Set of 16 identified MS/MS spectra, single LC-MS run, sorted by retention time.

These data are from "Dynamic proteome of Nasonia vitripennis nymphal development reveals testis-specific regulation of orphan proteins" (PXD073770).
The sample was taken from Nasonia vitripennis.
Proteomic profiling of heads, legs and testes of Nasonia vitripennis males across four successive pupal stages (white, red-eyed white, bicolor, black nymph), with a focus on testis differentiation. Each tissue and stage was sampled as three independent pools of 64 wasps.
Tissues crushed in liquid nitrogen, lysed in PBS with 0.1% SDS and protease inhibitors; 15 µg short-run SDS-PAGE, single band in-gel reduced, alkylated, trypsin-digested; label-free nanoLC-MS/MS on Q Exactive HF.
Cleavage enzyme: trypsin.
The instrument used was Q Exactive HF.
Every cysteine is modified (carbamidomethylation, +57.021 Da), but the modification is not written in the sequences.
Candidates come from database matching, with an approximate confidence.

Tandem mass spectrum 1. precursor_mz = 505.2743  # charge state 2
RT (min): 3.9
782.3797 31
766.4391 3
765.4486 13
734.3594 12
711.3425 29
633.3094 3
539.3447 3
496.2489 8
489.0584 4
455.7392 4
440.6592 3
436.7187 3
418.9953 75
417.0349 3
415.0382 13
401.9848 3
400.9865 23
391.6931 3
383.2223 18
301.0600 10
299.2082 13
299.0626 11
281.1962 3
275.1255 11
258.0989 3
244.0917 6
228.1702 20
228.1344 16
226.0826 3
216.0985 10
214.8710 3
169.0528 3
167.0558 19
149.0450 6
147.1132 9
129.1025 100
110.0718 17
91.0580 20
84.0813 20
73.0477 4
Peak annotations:
m/z 147.1132: y(1) +K
m/z 711.3425: y(6)
m/z 782.3797: y(7) +A
m/z 391.6931: y(7)(2+)
m/z 455.7392: y(8)(2+) +K
m/z 228.1702: b(2) +VK
m/z 299.2082: b(3) +A
m/z 129.1025: y(1)-18
m/z 281.1962: b(3)-18
m/z 84.0813: K-17 immonium
m/z 110.0718: H immonium
Match: VKAPESNHK
Conf.: 98%
PTMs: none
Calculated monoisotopic mass: 1008.5352 Da
Residues the ladder does not order: P4-H8

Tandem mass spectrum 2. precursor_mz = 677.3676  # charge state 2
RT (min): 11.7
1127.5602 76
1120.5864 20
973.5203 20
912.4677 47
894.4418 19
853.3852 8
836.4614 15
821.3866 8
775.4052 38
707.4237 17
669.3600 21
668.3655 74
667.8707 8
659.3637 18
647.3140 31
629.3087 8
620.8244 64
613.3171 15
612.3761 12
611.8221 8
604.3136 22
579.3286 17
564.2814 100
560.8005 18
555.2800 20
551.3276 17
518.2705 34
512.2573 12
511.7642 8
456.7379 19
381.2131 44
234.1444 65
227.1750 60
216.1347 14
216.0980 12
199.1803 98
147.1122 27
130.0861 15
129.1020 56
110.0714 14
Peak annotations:
m/z 147.1122: y(1) +K
m/z 234.1444: y(2) +S
m/z 381.2131: y(3) +F
m/z 518.2705: y(4) +H
m/z 647.3140: y(5) +E
m/z 775.4052: y(6) +K
m/z 912.4677: y(7) +H
m/z 456.7379: y(7)(2+)
m/z 1127.5602: y(9) +SQ
m/z 564.2814: y(9)(2+)
m/z 620.8244: y(10)(2+) +L
m/z 227.1750: b(2) +IL
m/z 579.3286: b(5) +SQH
m/z 707.4237: b(6) +K
m/z 836.4614: b(7) +E
m/z 973.5203: b(8) +H
m/z 1120.5864: b(9) +F
m/z 560.8005: b(9)(2+)
m/z 604.3136: b(10)(2+) +S
m/z 129.1020: y(1)-18
m/z 130.0861: y(1)-17
m/z 216.1347: y(2)-18
m/z 629.3087: y(5)-18
m/z 511.7642: y(8)-18(2+)
m/z 512.2573: y(8)-17(2+)
m/z 555.2800: y(9)-18(2+)
m/z 611.8221: y(10)-18(2+)
m/z 199.1803: a(2)
m/z 551.3276: a(5)
m/z 668.3655: parent-18(2+)
m/z 216.0980: internal-SQ
m/z 110.0714: H immonium
Match: ILSQHKEHFSK
Conf.: 99%
PTMs: none
Calculated monoisotopic mass: 1352.7201 Da
Protein: T-complex protein 1 subunit beta (A0A7M7LNN9)
Residues the ladder does not order: S3-Q4

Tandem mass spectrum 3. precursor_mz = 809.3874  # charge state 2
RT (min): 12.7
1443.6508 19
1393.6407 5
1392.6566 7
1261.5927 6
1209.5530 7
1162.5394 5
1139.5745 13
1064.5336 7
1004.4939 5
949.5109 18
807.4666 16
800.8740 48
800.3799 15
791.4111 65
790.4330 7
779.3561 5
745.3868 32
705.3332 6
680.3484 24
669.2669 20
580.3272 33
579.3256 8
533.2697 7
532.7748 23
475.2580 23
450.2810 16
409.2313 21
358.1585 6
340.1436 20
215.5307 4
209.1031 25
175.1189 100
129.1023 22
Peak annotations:
m/z 175.1189: y(1) +R
m/z 409.2313: y(3) +PH
m/z 949.5109: y(8)
m/z 475.2580: y(8)(2+)
m/z 1064.5336: y(9) +D
m/z 532.7748: y(9)(2+)
m/z 705.3332: y(12)(2+) +MVD
m/z 209.1031: b(2) +AH
m/z 340.1436: b(3) +M
m/z 669.2669: b(6) +VDD
m/z 1209.5530: b(11)
m/z 1443.6508: b(13) +PH
m/z 1162.5394: y(10)-17
m/z 1261.5927: y(11)-17
m/z 1392.6566: y(12)-17
m/z 800.3799: parent-18(2+)
m/z 800.8740: parent-17(2+)
Match: AHMVDDAQNARPHR
Conf.: 90%
PTMs: none
Calculated monoisotopic mass: 1616.7590 Da
Protein: RRM domain-containing protein (100123675, A0A7M7PZM6)
Residues the ladder does not order: A1-H2, V4-D5, A7-R11, P12-H13

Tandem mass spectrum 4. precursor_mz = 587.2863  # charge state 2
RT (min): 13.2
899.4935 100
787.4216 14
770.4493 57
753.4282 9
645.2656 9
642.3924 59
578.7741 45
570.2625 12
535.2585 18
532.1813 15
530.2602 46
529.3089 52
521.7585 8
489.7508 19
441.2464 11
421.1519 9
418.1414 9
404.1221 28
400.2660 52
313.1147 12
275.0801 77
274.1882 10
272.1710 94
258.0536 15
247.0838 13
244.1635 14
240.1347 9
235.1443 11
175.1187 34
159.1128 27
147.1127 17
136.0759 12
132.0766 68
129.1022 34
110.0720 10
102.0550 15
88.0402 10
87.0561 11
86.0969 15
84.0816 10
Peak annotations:
m/z 175.1187: y(1) +R
m/z 272.1710: y(2) +P
m/z 400.2660: y(3) +K
m/z 529.3089: y(4) +E
m/z 642.3924: y(5) +L
m/z 770.4493: y(6) +Q
m/z 899.4935: y(7) +E
m/z 530.2602: y(8)(2+) +C
m/z 275.0801: b(2) +NC
m/z 404.1221: b(3) +E
m/z 532.1813: b(4) +Q
m/z 645.2656: b(5) +L
m/z 753.4282: y(6)-17
m/z 441.2464: y(7)-18(2+)
m/z 258.0536: b(2)-17
m/z 87.0561: a(1)
m/z 247.0838: a(2)
m/z 578.7741: parent-17(2+)
m/z 418.1414: internal-CEQ
m/z 84.0816: K-17 immonium
m/z 86.0969: L/I immonium
m/z 102.0550: E immonium
Match: NCEQLEKPR
Conf.: 99%
PTMs: only the fixed ones
Calculated monoisotopic mass: 1172.5608 Da
Protein: Chitin-binding type-2 domain-containing protein (100122740, A0A7M7HDI1)
Residues the ladder does not order: none

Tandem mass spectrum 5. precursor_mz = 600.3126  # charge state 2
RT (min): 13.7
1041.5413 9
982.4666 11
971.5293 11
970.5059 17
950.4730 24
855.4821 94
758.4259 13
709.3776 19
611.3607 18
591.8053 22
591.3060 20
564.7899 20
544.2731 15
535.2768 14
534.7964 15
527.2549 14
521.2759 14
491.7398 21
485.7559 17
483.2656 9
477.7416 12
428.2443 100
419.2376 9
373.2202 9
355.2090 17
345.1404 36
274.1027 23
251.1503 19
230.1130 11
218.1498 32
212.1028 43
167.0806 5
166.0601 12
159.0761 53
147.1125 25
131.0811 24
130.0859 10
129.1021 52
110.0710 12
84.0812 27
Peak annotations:
m/z 147.1125: y(1) +K
m/z 218.1498: y(2) +A
m/z 355.2090: y(3) +H
m/z 483.2656: y(4) +Q
m/z 611.3607: y(5) +K
m/z 758.4259: y(6) +F
m/z 855.4821: y(7) +P
m/z 428.2443: y(7)(2+)
m/z 970.5059: y(8) +D
m/z 485.7559: y(8)(2+)
m/z 1041.5413: y(9) +A
m/z 521.2759: y(9)(2+)
m/z 564.7899: y(10)(2+) +S
m/z 159.0761: b(2) +AS
m/z 230.1130: b(3) +A
m/z 345.1404: b(4) +D
m/z 982.4666: b(9)
m/z 491.7398: b(9)(2+)
m/z 527.2549: b(10)(2+) +A
m/z 129.1021: y(1)-18
m/z 130.0859: y(1)-17
m/z 212.1028: b(3)-18
m/z 131.0811: a(2)
m/z 591.3060: parent-18(2+)
m/z 591.8053: parent-17(2+)
m/z 274.1027: internal-SAD
m/z 373.2202: internal-PFK
m/z 709.3776: internal-PFKQHA
m/z 84.0812: K-17 immonium
m/z 110.0710: H immonium
Match: ASADPFKQHAK
Conf.: 99%
PTMs: none
Calculated monoisotopic mass: 1198.6095 Da
Protein: Apolipophorins (100120378, A0A7M7G5E8)
Residues the ladder does not order: none

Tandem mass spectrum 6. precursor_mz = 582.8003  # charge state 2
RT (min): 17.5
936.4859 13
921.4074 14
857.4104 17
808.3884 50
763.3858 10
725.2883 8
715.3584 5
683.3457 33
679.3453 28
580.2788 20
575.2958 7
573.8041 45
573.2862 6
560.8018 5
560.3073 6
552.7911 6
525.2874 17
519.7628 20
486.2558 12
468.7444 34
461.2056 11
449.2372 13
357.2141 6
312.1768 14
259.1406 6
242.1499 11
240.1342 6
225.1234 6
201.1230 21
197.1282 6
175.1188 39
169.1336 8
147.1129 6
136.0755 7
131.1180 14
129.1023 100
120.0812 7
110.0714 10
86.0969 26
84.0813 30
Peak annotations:
m/z 175.1188: y(1) +R
m/z 312.1768: y(2) +H
m/z 449.2372: y(3) +H
m/z 580.2788: y(4) +M
m/z 679.3453: y(5) +V
m/z 808.3884: y(6) +E
m/z 936.4859: y(7) +K
m/z 468.7444: y(7)(2+)
m/z 525.2874: y(8)(2+) +L
m/z 357.2141: b(3) +DLK
m/z 486.2558: b(4) +E
m/z 201.1230: a(2)
m/z 84.0813: K-17 immonium
m/z 86.0969: L/I immonium
m/z 110.0714: H immonium
Match: DLKEVMHHR
Conf.: 99%
PTMs: none
Calculated monoisotopic mass: 1163.5870 Da
Residues the ladder does not order: none

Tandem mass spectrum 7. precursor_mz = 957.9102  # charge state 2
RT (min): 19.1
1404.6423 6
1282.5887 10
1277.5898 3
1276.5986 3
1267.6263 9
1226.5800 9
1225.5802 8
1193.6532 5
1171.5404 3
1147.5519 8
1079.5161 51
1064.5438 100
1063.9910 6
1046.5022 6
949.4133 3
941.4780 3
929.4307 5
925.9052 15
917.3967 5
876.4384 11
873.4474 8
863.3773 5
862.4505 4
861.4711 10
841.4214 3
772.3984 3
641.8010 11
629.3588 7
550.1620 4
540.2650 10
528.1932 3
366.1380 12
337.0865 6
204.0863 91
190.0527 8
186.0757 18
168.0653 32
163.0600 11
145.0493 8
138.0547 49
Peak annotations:
m/z 629.3588: y(6)
m/z 1046.5022: y(10)
m/z 1147.5519: y(11) +T
m/z 1276.5986: y(12) +E
m/z 1404.6423: y(14) +GA
m/z 863.3773: y(17)(2+) +M[Oxidation]SS
m/z 190.0527: b(1) +[Acetyl]-M[Oxidation]
m/z 337.0865: b(2) +M[Oxidation]
m/z 550.1620: b(5)-18
m/z 925.9052: parent-64(2+)
Match: [Acetyl]-M[Oxidation]M[Oxidation]SSGAETSSENPADKAK
Conf.: 90%
PTMs: acetylation on the N-terminus, oxidation on M1 and oxidation on M2
Calculated monoisotopic mass: 1913.7983 Da
Residues the ladder does not order: G5-A6, S9-N12, P13-K18

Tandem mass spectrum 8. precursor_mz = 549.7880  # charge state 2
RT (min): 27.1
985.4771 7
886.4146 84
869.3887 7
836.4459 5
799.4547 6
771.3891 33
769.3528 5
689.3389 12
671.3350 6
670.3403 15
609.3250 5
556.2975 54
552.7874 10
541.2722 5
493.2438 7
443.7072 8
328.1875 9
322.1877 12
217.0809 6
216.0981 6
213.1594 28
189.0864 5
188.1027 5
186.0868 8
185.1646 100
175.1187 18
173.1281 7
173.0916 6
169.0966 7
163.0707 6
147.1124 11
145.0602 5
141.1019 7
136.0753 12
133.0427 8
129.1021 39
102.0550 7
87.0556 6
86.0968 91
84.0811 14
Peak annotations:
m/z 175.1187: y(1) +R
m/z 322.1877: y(2) +F
m/z 556.2975: y(4) +PH
m/z 670.3403: y(5) +N
m/z 771.3891: y(6) +T
m/z 886.4146: y(7) +D
m/z 443.7072: y(7)(2+)
m/z 985.4771: y(8) +V
m/z 493.2438: y(8)(2+)
m/z 213.1594: b(2) +LV
m/z 328.1875: b(3) +D
m/z 869.3887: y(7)-17
m/z 185.1646: a(2)
m/z 541.2722: parent-17(2+)
m/z 188.1027: internal-TN-28
m/z 189.0864: internal-DT-28
m/z 216.0981: internal-TN
m/z 217.0809: internal-DT
m/z 86.0968: L/I immonium
m/z 87.0556: N immonium
Match: LVDTNPHFR
Conf.: 99%
PTMs: none
Calculated monoisotopic mass: 1097.5618 Da
Protein: Microtubule-actin cross-linking factor 1 (A0A7M7Q4I4)
Residues the ladder does not order: P6-H7

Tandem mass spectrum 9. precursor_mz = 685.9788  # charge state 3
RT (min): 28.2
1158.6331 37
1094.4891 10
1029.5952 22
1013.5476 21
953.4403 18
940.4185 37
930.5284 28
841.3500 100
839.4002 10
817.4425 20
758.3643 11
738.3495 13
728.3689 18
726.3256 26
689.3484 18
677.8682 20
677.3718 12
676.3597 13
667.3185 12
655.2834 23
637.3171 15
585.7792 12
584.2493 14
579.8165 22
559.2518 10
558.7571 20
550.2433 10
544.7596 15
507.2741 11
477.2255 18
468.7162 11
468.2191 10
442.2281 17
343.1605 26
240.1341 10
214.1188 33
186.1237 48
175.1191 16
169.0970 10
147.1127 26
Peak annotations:
m/z 147.1127: y(1) +K
m/z 584.2493: y(4) +NCY
m/z 655.2834: y(5) +A
m/z 726.3256: y(6) +A
m/z 841.3500: y(7) +D
m/z 940.4185: y(8) +V
m/z 667.3185: b(7)
m/z 738.3495: b(8) +A
m/z 839.4002: b(9) +T
m/z 953.4403: b(10) +N
m/z 477.2255: b(10)(2+)
m/z 558.7571: b(11)(2+) +Y
m/z 468.2191: b(10)-18(2+)
m/z 468.7162: b(10)-17(2+)
m/z 550.2433: b(11)-17(2+)
Match: AGSKHDAATNYVDAANCYK
Conf.: 99%
PTMs: only the fixed ones
Calculated monoisotopic mass: 2054.9116 Da
Protein: Soluble NSF attachment protein (A0A7M7QDW3)
Residues the ladder does not order: A1-A7, N16-Y18

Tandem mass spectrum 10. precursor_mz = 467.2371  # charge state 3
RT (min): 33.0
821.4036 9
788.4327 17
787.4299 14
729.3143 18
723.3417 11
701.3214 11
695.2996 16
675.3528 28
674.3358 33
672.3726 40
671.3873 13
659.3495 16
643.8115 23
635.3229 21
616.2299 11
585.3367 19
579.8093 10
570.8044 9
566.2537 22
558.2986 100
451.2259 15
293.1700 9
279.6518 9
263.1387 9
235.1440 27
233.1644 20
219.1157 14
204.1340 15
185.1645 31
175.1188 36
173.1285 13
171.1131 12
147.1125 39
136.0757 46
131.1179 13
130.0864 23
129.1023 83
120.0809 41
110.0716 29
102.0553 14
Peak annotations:
m/z 175.1188: y(1) +R
m/z 558.2986: y(5)
m/z 279.6518: y(5)(2+)
m/z 671.3873: y(6) +I
m/z 643.8115: y(11)(2+)
m/z 171.1131: b(2) +LG
m/z 729.3143: b(6)
m/z 701.3214: a(6)
m/z 102.0553: E immonium
m/z 110.0716: H immonium
m/z 136.0757: Y immonium
Match: LGYEEHIPGQTR
Conf.: 90%
PTMs: none
Calculated monoisotopic mass: 1398.6892 Da
Protein: Clustered mitochondria protein homolog (A0A7M7GCA3)
Residues the ladder does not order: Y3-H6, P8-T11

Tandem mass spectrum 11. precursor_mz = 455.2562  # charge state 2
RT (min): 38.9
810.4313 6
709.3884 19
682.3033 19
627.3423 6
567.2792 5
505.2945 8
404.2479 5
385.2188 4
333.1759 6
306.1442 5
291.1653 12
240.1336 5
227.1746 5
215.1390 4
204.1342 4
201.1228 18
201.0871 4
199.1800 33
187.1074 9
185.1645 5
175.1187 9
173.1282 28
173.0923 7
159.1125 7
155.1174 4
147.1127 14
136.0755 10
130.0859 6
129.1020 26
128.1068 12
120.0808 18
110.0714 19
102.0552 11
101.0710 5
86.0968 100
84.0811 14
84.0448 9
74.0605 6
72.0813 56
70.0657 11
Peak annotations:
m/z 147.1127: y(1) +K
m/z 204.1342: y(2) +G
m/z 291.1653: y(3) +S
m/z 404.2479: y(4) +I
m/z 505.2945: y(5) +T
m/z 709.3884: y(7) +GF
m/z 810.4313: y(8) +T
m/z 201.1228: b(2) +VT
m/z 129.1020: y(1)-18
m/z 130.0859: y(1)-17
m/z 187.1074: y(2)-17
m/z 240.1336: b(3)-18
m/z 173.1282: a(2)
m/z 215.1390: internal-TI
m/z 306.1442: internal-TGF
m/z 72.0813: V immonium
m/z 74.0605: T immonium
m/z 84.0811: K-17 immonium
m/z 86.0968: L/I immonium
m/z 120.0808: F immonium
Match: VTGFTISGK
Conf.: 99%
PTMs: none
Calculated monoisotopic mass: 908.4967 Da
Protein: Nodal modulator 1 (100118729, A0A7M7H8G7)
Residues the ladder does not order: G3-F4

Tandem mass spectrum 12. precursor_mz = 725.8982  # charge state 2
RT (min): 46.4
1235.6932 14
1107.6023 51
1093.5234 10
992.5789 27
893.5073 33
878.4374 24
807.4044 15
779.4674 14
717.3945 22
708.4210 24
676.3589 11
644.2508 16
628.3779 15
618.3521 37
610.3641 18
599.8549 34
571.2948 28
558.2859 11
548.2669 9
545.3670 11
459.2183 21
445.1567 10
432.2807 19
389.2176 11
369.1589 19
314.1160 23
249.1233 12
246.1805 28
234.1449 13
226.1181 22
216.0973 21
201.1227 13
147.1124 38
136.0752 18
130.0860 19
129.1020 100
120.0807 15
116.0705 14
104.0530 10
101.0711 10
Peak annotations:
m/z 147.1124: y(1) +K
m/z 246.1805: y(2) +V
m/z 432.2807: y(4) +SV
m/z 545.3670: y(5) +L
m/z 708.4210: y(6) +Y
m/z 779.4674: y(7) +A
m/z 893.5073: y(8) +N
m/z 992.5789: y(9) +V
m/z 1107.6023: y(10) +D
m/z 1235.6932: y(11) +K
m/z 618.3521: y(11)(2+)
m/z 216.0973: b(2) +TN
m/z 459.2183: b(4) +KD
m/z 558.2859: b(5) +V
m/z 129.1020: y(1)-18
m/z 130.0860: y(1)-17
m/z 201.1227: internal-LS
m/z 136.0752: Y immonium
Match: TNKDVNAYLSVVK
Conf.: 99%
PTMs: none
Calculated monoisotopic mass: 1449.7827 Da
Protein: Dolichyl-diphosphooligosaccharide--protein glycosyltransferase subunit 1 (100116460, A0A7M7J4Z7)
Residues the ladder does not order: T1-N2, S10-V11

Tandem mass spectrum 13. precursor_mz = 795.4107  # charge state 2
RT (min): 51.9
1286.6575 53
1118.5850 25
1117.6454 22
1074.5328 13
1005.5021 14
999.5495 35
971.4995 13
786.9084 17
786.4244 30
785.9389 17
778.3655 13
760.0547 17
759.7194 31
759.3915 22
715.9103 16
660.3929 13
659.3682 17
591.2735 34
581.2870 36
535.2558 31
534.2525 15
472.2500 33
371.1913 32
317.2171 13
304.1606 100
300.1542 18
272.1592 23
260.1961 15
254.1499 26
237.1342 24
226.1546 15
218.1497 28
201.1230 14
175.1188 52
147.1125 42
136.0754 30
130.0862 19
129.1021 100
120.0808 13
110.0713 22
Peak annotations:
m/z 175.1188: y(1) +R
m/z 304.1606: y(2) +E
m/z 591.2735: y(5) +TAD
m/z 1005.5021: y(9)
m/z 1118.5850: y(10) +I
m/z 472.2500: b(4)
m/z 999.5495: b(9)
m/z 1286.6575: b(12) +TAD
m/z 786.9084: parent-17(2+)
Match: TRVDISVLDTADER
Conf.: 90%
PTMs: none
Calculated monoisotopic mass: 1588.8057 Da
Residues the ladder does not order: T1-D4, S6-D9, T10-D12
Probable co-eluting peptide: ASLAETDKITLEVAK, 2+, precursor 794.94. Ions: y(1) 147.1125, y(2) 218.1497, b(3) 272.1592, y(3) 317.2171, y(6) 660.3929, y(10) 1117.6454

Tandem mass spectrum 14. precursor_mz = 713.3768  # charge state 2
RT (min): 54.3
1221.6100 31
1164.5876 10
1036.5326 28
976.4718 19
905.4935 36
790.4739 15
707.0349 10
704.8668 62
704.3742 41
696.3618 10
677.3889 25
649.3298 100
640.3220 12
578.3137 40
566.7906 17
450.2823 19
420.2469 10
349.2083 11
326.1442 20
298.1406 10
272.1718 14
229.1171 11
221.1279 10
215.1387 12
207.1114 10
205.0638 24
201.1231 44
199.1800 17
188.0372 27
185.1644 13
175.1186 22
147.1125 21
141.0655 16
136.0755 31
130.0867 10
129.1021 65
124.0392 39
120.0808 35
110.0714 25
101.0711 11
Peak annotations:
m/z 147.1125: y(1) +K
m/z 450.2823: y(3) +RF
m/z 976.4718: b(8)
m/z 566.7906: b(9)(2+) +R
m/z 640.3220: b(10)(2+) +F
m/z 129.1021: y(1)-18
m/z 130.0867: y(1)-17
m/z 696.3618: b(6)-18
m/z 704.3742: parent-18(2+)
m/z 704.8668: parent-17(2+)
m/z 120.0808: F immonium
Match: RLELSDFDRFK
Conf.: 90%
PTMs: none
Calculated monoisotopic mass: 1424.7412 Da
Protein: Large ribosomal subunit protein eL14 (A0A7M7QFP8)
Residues the ladder does not order: R1-D8
Probable co-eluting peptide: GM[Oxidation]GGAMDLVSAATTK, 2+, precursor 713.34. Ions: b(2) 205.0638, y(3) 349.2083, y(4) 420.2469, y(6) 578.3137, y(9) 905.4935, y(10) 1036.5326, y(12) 1164.5876, y(13) 1221.6100

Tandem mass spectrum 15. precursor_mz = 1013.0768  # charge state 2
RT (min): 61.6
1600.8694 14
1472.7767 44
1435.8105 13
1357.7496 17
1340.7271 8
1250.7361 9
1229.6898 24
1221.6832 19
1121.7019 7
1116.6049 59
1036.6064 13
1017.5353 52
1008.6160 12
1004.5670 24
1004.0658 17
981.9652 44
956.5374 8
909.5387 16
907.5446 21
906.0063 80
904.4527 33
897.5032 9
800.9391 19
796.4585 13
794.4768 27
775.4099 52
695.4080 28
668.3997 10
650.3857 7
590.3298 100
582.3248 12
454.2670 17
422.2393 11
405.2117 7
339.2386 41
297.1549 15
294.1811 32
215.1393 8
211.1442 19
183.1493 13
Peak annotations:
m/z 294.1811: y(2) +FK
m/z 422.2393: y(3) +Q
m/z 590.3298: y(5) +PA
m/z 775.4099: y(7) +GQ
m/z 904.4527: y(8) +E
m/z 1017.5353: y(9) +L
m/z 1116.6049: y(10) +V
m/z 1229.6898: y(11) +I
m/z 1357.7496: y(12) +Q
m/z 1472.7767: y(13) +D
m/z 1600.8694: y(14) +K
m/z 800.9391: y(14)(2+)
m/z 906.0063: y(16)(2+) +PL
m/z 956.5374: y(17)(2+) +T
m/z 215.1393: b(2) +LT
m/z 668.3997: b(6)
m/z 796.4585: b(7) +Q
m/z 909.5387: b(8) +I
m/z 1008.6160: b(9) +V
m/z 1121.7019: b(10) +L
m/z 1250.7361: b(11) +E
m/z 1435.8105: b(13) +GQ
m/z 405.2117: y(3)-17
m/z 1340.7271: y(12)-17
m/z 650.3857: b(6)-18
m/z 1004.0658: parent-18(2+)
m/z 1004.5670: parent-17(2+)
m/z 183.1493: internal-PL-28
m/z 211.1442: internal-PL
m/z 297.1549: internal-QPA
m/z 339.2386: internal-PLK
m/z 454.2670: internal-PLKD
m/z 582.3248: internal-PLKDQ
m/z 695.4080: internal-PLKDQI
Match: LTPLKDQIVLEGQPAQFK
Conf.: 99%
PTMs: none
Calculated monoisotopic mass: 2024.1306 Da
Residues the ladder does not order: P3-L4, G12-Q13, P14-A15, F17-K18

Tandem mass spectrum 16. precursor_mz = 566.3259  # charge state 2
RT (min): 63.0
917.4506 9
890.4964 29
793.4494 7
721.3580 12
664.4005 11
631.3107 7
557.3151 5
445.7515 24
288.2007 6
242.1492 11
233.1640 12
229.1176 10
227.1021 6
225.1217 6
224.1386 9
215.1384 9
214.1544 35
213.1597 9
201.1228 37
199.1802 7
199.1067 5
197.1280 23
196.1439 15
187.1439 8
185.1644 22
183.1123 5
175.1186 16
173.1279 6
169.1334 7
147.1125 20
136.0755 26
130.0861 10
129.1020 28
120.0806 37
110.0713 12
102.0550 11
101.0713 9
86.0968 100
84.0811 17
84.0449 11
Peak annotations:
m/z 147.1125: y(1) +K
m/z 664.4005: y(6)
m/z 793.4494: y(7) +E
m/z 890.4964: y(8) +P
m/z 445.7515: y(8)(2+)
m/z 242.1492: b(2) +QL
m/z 129.1020: y(1)-18
m/z 130.0861: y(1)-17
m/z 224.1386: b(2)-18
m/z 225.1217: b(2)-17
m/z 101.0713: a(1)
m/z 214.1544: a(2)
m/z 557.3151: parent-18(2+)
m/z 173.1279: internal-SL-28
m/z 183.1123: internal-SL-18
m/z 199.1067: internal-PE-28
m/z 201.1228: internal-SL
m/z 227.1021: internal-PE
m/z 631.3107: internal-PEGSLF
m/z 84.0449: E-18 immonium
m/z 84.0811: K-17 immonium
m/z 86.0968: L/I immonium
m/z 102.0550: E immonium
m/z 120.0806: F immonium
Match: QLPEGSLFIK
Conf.: 90%
PTMs: none
Calculated monoisotopic mass: 1130.6336 Da
Residues the ladder does not order: Q1-L2, G5-I9